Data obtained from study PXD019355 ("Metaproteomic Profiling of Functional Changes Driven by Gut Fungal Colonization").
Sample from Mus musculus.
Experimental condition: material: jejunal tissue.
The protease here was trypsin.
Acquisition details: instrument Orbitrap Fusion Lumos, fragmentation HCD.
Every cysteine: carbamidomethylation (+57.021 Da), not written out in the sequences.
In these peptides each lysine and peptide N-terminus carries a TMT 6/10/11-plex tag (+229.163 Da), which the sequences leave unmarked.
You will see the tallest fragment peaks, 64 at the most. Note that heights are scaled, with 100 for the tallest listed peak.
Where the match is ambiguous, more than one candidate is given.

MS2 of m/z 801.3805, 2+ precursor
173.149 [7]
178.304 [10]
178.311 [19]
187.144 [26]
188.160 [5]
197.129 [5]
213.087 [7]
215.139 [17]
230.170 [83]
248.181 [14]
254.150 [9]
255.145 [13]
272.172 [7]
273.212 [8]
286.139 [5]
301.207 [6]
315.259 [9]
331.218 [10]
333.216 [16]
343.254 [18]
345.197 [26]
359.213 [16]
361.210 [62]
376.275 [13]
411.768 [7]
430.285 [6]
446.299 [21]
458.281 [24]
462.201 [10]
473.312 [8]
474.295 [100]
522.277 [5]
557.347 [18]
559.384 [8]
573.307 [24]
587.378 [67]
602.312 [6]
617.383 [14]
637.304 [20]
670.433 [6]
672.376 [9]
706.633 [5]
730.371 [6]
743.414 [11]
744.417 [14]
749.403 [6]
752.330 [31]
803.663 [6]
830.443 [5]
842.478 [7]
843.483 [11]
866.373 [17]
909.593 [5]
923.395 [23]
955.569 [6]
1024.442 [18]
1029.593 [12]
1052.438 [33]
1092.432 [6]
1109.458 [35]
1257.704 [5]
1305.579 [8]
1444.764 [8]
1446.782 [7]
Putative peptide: EYDDNGEGITIF [99%]
Mods: only the fixed ones
Formula: C68[13C]4H105N14[15N]O26
Share of listed intensity explained: 29%
From protein: Protein disulfide-isomerase A3 (Pdia3, P27773)
Protein positions: 195-206
Taxon: Mus musculus
Termini: one end was not made by the enzyme
Order not shown by the fragments: I9-F12
Fragment ions: b_1 at 359.213, b_2 at 522.277, b_3 at 637.304, b_4 at 752.330, b_5 at 866.373, b_6 at 923.395, b_7 at 1052.438, b_8 at 1109.458, b_8-NH3 at 1092.432, b_10-H2O at 1305.579, a_1 at 331.218, a_7 at 1024.442, intact tag at 230.170